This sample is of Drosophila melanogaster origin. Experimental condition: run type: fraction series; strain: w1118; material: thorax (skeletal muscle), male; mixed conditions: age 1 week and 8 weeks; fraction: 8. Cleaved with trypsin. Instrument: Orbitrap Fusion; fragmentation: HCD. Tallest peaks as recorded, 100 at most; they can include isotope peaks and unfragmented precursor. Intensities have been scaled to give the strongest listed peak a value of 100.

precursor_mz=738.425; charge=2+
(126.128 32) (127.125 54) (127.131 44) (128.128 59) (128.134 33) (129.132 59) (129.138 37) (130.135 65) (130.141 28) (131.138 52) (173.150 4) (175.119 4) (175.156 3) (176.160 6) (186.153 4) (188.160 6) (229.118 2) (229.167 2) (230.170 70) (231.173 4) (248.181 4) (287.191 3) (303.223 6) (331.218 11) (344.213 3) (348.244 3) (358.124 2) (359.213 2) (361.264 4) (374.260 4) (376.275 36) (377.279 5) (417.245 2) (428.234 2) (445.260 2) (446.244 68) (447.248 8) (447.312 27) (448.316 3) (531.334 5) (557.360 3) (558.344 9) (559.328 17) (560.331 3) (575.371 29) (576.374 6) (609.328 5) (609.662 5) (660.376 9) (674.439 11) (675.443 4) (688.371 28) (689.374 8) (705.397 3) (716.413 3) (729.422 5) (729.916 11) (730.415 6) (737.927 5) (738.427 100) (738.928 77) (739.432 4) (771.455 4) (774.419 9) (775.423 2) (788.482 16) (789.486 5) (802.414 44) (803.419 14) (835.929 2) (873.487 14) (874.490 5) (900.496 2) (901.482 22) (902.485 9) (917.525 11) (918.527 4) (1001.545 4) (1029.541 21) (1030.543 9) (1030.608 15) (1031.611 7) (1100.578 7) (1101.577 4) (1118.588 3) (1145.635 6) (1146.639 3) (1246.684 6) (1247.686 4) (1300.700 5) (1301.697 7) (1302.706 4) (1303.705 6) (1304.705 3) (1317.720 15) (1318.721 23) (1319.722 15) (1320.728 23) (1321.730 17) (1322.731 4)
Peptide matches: {"[TMT6plex]-TDLENVQAK[TMT6plex]": "near certain, 99%"}
PTMs: a TMT 6/10/11-plex tag on the N-terminus and a TMT 6/10/11-plex tag on K9; Theoretical neutral mass: 1474.8397 Da; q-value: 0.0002; From protein: Dynein heavy chain, cytoplasmic (Dhc64C, P37276); Residues: 3449-3457; Neutral mass: 1474.835 Da; Order not fixed by the main ion series: none
Annotated peaks:
738.427  precursor^2
738.928  precursor^2 iso1
230.170  intact tag
446.244  b2
130.135  reporter ion
128.128  reporter ion
129.132  reporter ion
127.125  reporter ion
131.138  reporter ion
802.414  b5
127.131  reporter ion
129.138  reporter ion
376.275  y1
128.134  reporter ion
126.128  reporter ion
575.371  y3
130.141  reporter ion
688.371  b4
447.312  y2
901.482  b6
1029.541  b7
559.328  b3
788.482  y5
1030.608  y7
803.419  b5 iso1
873.487  a6
674.439  y4
331.218  b1
729.916  precursor-NH3^2
917.525  y6
902.485  b6 iso1
1030.543  b7 iso1
558.344  y3-NH3
774.419  a5
660.376  a4
447.248  b2 iso1
689.374  b4 iso1
1100.578  b8
1031.611  y7 iso1
730.415  precursor-NH3^2 iso1
1145.635  y8
303.223  a1
576.374  y3 iso1
874.490  a6 iso1
789.486  y5 iso1
729.422  precursor-H2O^2
531.334  a3
377.279  y1 iso1
231.173  intact tag iso1
1101.577  b8 iso1
918.527  y6 iso1
771.455  y5-NH3
675.443  y4 iso1
1001.545  a7
739.432  precursor^2 iso2
1146.639  y8 iso1
560.331  b3 iso1
448.316  y2 iso1
557.360  y3-H2O
900.496  y6-NH3
229.118  internal DL
428.234  b2-H2O
775.423  a5 iso1